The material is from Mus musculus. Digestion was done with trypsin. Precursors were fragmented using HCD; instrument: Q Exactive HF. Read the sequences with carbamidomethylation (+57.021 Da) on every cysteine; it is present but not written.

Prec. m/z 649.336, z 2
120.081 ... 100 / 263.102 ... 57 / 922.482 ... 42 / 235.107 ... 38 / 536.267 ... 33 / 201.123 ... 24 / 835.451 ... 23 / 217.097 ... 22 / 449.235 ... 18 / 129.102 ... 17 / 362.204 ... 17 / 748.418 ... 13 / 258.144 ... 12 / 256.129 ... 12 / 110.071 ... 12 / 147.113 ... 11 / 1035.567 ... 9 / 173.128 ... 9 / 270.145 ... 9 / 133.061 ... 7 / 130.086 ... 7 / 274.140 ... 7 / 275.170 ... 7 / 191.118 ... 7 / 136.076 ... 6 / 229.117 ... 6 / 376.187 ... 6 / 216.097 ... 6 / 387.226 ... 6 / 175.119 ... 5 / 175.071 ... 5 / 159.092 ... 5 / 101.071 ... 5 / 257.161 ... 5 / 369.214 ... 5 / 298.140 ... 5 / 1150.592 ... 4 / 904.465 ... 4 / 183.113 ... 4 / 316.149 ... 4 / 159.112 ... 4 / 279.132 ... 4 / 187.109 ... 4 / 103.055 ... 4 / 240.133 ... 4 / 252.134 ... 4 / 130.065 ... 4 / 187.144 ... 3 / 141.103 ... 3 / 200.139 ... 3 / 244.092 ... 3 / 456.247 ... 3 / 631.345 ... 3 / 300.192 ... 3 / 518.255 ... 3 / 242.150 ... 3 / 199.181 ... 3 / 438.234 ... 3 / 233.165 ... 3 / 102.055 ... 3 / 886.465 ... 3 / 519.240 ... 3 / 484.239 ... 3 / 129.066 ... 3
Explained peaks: immonium Q 101.071 | immonium F 120.081 | y1-H2O 129.102 | y1-NH3 130.086 | y1 147.113 | internal SV-CO 159.112 | internal IS-CO 173.128 | internal SS 175.071 | internal IS-H2O 183.113 | internal SV 187.109 | internal IS 201.123 | internal SQ 216.097 | internal DI 229.117 | a2 235.107 | internal SSV-H2O 256.129 | y2-H2O 257.161 | y2-NH3 258.144 | b2 263.102 | internal SSV 274.140 | y2 275.170 | internal DIS-H2O 298.140 | internal SVL 300.192 | internal DIS 316.149 | y3 362.204 | b3 376.187 | internal ISSV 387.226 | y4 449.235 | y5-H2O 518.255 | y5-NH3 519.240 | y5 536.267 | y6-H2O 631.345 | y7 748.418 | y8 835.451 | y9-H2O 904.465 | y9 922.482 | y10 1035.567 | y11 1150.592
ID: FDISSVLSSSQK (near certain)
Molecular formula: C56H92N14O21 | Calculated monoisotopic mass: 1296.6561 Da | Bond coverage: 10 of 11 | Source protein: NACHT, LRR and PYD domains-containing protein 3 (Nlrp3, Q8R4B8) | Protein positions: 785-796 | Taxon: Mus musculus | Measured neutral mass: 1296.657 Da | Stretches of unproven order: V6-L7